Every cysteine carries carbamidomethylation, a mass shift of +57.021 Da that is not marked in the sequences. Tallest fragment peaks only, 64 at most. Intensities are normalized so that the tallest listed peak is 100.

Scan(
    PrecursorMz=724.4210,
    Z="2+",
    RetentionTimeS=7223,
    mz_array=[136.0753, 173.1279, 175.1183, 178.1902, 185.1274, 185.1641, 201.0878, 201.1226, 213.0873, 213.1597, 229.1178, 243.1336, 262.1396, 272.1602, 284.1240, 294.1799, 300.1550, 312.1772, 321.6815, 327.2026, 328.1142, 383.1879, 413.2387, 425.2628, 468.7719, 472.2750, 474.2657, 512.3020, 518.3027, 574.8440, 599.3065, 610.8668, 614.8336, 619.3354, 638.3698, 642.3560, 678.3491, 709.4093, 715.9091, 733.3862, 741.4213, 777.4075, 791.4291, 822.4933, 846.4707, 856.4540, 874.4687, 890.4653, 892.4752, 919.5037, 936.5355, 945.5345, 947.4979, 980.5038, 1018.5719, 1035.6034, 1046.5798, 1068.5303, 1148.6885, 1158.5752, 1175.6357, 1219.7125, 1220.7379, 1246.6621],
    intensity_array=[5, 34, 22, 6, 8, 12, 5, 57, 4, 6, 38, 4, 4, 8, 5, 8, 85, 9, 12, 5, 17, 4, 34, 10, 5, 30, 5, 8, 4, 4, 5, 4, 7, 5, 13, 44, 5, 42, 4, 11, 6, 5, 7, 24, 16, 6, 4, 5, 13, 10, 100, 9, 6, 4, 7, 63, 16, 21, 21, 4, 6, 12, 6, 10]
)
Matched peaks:
175.1183,y_1
312.1772,y_2
425.2628,y_3
638.3698,y_5
709.4093,y_6
822.4933,y_7
936.5355,y_8
468.7719,y_8 2+
1035.6034,y_9
518.3027,y_9 2+
1148.6885,y_10
574.8440,y_10 2+
229.1178,b_2
300.1550,b_3
413.2387,b_4
512.3020,b_5
919.5037,y_8-NH3
1018.5719,y_9-NH3
201.1226,a_2
272.1602,a_3
715.9091,parent-NH3 2+
185.1274,int. IA
327.2026,int. LVN
Suggested sequence: DIALVNLANVLHR
P(correct): 99%
Other contenders: none found
Theoretical neutral mass: 1446.8307 Da
Mass error: -2.2 ppm
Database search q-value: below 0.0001
Protein: Tetratricopeptide repeat protein 17 (TTC17, Q96AE7)
Location: 262-274
Protein's organism: Homo sapiens
Precursor neutral mass: 1446.827 Da
Order taken from the database: D1-I2, N9-V10
Probable second peptide in the scan: VLPPVPTEGLTPDDVPALADR/3 at m/z 724.72, with b_2 213.1597, y_4 474.2657, y_6 642.3560, y_7 741.4213, y_8 856.4540, y_10 1068.5303

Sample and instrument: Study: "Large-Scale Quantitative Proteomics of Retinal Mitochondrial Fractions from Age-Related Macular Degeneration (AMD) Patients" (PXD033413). In terms of species, the sample is from Homo sapiens. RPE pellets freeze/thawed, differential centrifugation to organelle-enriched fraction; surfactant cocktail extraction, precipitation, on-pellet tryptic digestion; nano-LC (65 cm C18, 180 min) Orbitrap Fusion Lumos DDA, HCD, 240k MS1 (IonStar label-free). Sample conditions: material: retinal pigment epithelium, organelle-enriched fraction; clinical group: early AMD (Minnesota Grading System stage 2). The proteins were cleaved with trypsin. The instrument in this experiment was Orbitrap Fusion Lumos.